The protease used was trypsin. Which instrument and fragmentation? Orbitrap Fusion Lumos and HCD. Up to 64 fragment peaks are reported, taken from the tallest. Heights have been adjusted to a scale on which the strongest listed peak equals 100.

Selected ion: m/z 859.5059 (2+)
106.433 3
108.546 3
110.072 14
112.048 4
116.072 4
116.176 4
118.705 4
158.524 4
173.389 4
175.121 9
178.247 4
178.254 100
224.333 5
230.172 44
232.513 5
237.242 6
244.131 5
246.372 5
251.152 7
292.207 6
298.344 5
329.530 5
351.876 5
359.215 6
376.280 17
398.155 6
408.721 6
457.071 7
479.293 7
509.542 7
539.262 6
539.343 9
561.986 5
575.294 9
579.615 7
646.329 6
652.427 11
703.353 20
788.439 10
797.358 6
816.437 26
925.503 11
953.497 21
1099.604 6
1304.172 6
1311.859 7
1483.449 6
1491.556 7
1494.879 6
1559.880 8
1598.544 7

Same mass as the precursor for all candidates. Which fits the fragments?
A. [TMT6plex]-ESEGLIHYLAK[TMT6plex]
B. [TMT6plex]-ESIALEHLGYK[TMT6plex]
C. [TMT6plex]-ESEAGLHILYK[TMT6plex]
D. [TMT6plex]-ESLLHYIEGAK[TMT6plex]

C, i.e. [TMT6plex]-ESEAGLHILYK[TMT6plex].

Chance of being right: 0.99
Matched peaks: 376.280 y1; 539.343 y2; 652.427 y3; 359.215 b1; 575.294 b3; 646.329 b4; 703.353 b5; 816.437 b6; 953.497 b7; 788.439 a6; 925.503 a7; 110.072 imm. H; 230.172 whole tag